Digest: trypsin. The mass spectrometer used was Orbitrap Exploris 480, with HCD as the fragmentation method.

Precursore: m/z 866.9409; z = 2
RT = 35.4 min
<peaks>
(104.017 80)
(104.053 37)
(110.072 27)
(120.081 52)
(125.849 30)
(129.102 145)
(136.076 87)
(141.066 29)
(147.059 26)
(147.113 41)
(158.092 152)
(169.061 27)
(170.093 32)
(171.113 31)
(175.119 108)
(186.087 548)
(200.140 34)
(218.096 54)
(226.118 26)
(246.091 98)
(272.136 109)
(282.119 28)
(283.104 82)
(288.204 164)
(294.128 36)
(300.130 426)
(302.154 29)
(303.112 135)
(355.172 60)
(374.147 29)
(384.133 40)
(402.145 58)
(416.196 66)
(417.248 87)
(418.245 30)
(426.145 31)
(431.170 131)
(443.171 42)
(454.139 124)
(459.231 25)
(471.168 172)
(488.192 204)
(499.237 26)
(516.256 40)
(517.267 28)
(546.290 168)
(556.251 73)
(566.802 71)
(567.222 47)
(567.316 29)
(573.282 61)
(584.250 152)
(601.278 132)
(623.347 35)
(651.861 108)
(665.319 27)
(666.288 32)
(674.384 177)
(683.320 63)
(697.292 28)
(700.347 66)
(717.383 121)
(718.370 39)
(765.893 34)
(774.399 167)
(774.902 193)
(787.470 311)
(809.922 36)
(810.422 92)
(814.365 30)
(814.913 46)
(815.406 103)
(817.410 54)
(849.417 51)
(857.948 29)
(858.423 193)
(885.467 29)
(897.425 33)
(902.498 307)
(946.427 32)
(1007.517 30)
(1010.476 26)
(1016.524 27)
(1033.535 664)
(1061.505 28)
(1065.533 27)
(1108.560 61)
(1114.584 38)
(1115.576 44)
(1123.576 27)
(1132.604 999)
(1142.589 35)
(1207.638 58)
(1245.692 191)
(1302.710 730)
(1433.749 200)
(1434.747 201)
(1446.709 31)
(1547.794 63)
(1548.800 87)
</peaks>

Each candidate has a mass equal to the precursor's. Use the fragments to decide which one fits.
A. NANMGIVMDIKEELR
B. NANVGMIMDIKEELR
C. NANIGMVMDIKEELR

A
How many b and y ions does each candidate match? 26 for A, 18 for B and 21 for C.

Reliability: 99%
Fragment annotation: 175.119 = y1; 288.204 = y2; 417.248 = y3; 546.290 = y4; 674.384 = y5; 787.470 = y6; 902.498 = y7; 1033.535 = y8; 517.267 = y8^2+; 1132.604 = y9; 566.802 = y9^2+; 1245.692 = y10; 623.347 = y10^2+; 1302.710 = y11; 651.861 = y11^2+; 1433.749 = y12; 717.383 = y12^2+; 1547.794 = y13; 774.399 = y13^2+; 809.922 = y14^2+; 186.087 = b2; 300.130 = b3; 431.170 = b4; 488.192 = b5; 601.278 = b6; 700.347 = b7; 885.467 = y7-NH3; 1114.584 = y9-H2O; 1115.576 = y9-NH3; 765.893 = y13-NH3^2+; 169.061 = b2-NH3; 282.119 = b3-H2O; 283.104 = b3-NH3; 471.168 = b5-NH3; 584.250 = b6-NH3; 683.320 = b7-NH3; 814.365 = b8-NH3; 158.092 = a2; 272.136 = a3; 573.282 = a6; 858.423 = parent-NH3^2+; 171.113 = GI internal; 218.096 = NM-CO internal; 246.091 = NM internal; 302.154 = MGI internal; 303.112 = NMG internal; 374.147 = ANMG internal; 416.196 = NMGI internal; 459.231 = IVMD internal; 104.053 = Imm-M; 774.902 = y13^2+ isotope; 1434.747 = y12 isotope; 1548.800 = y13 isotope